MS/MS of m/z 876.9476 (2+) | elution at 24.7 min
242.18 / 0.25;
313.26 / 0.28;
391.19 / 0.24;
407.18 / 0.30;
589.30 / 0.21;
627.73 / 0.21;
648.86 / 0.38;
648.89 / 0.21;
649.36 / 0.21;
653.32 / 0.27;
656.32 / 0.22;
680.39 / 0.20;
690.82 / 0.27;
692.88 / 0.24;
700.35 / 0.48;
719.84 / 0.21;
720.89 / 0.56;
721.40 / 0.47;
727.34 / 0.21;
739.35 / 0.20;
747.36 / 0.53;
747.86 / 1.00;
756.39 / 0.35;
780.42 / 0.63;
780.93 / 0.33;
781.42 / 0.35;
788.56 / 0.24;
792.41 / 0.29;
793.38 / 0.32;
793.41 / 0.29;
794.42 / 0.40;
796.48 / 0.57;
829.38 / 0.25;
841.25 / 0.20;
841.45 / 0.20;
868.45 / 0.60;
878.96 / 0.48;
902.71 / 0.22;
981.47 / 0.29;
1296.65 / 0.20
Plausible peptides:
1. AVAVAERVQEKDSGFF (almost certain)
Modified residues: none; Elemental formula: C78H121N21O25; Calculated monoisotopic mass: 1751.8842 Da; Matched intensity: 31%; Bond coverage: 8 of 15; Species: Homo sapiens; Precursor neutral mass: 1751.881 Da; Stretches of unproven order: V2-A3, V4-V8, K11-D12, S13-G14
Matched peaks:
796.48	b8
720.89	b14(2+)
700.35	y6
794.42	b15(2+)
648.86	b12(2+)
756.39	y13(2+)
313.26	y2 or a4
242.18	b3
829.38	y7
680.39	b7-NH3
1296.65	b12
841.45	y15(2+)

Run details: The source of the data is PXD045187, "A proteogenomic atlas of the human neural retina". Material from Homo sapiens was analysed. The sample: material: neural retina; clinical group: healthy (no visual impairment). Digestion enzyme: chymotrypsin. Analysis was carried out on timsTOF Pro 2. MS2 resolution: low (0.5 m/z tolerance).